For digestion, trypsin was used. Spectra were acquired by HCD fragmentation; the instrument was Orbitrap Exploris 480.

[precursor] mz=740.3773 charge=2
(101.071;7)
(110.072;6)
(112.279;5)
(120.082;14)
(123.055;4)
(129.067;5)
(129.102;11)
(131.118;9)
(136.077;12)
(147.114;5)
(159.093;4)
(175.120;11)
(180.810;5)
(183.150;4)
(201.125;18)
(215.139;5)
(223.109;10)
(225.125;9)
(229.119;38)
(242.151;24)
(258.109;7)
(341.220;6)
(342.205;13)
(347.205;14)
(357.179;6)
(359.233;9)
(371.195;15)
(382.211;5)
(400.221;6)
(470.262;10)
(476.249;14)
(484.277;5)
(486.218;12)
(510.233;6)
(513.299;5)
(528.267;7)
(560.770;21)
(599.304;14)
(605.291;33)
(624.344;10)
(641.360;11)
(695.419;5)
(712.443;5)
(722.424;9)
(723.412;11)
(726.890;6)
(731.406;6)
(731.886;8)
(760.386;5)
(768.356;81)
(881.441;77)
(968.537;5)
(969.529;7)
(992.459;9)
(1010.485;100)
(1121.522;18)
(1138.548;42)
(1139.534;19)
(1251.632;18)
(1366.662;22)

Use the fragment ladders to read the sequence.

The precursor ion (m/z 740.3773, charge 2+) has a neutral mass of 1478.740 Da.

y ladder, starting at 19.018 for water plus a proton, read from the C-terminus:
y1 175.120: +156.102 = R
y3 347.205: +172.085 = a gap consistent with A + T
y4 476.249: +129.044 = E
y5 605.291: +129.042 = E
y6 768.356: +163.065 = Y
y7 881.441: +113.085 = L/I
y8 1010.485: +129.044 = E
y9 1138.548: +128.063 = Q
y10 1251.632: +113.084 = L/I
y11 1366.662: +115.030 = D
Difference between MH+ and the last y ion: 113.09 = L/I

b ions in order from the N-terminus, measured from a proton (1.007):
b2 229.119: +228.112 = a gap consistent with D + L/I, or E + V, or M + P
b3 342.205: +113.086 = L/I
b4 470.262: +128.057 = Q
b5 599.304: +129.042 = E

The steps fix LDLQELYEE(172.085 Da)R, where a mass stands for residues that they leave open. Mass does not tell L from I, so L stands for either.

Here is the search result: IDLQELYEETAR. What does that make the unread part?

172.085 = TA (calculated 172.085)
Whole peptide: calculated 1478.725 Da, measured 1478.740.

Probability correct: 0.99
Fragment ions:
ion	m/z
immonium Q	101.071
immonium Y	136.077
y1	175.120
a2	201.125
b2	229.119
int LQ	242.151
int QE	258.109
b3	342.205
y3	347.205
int DLQ	357.179
int LQE	371.195
b4	470.262
y4	476.249
int LQEL	484.277
y9-H2O++	560.770
b5	599.304
y5	605.291
y6	768.356
y7	881.441
y8	1010.485
y9-NH3	1121.522
y9	1138.548
y10	1251.632
y11	1366.662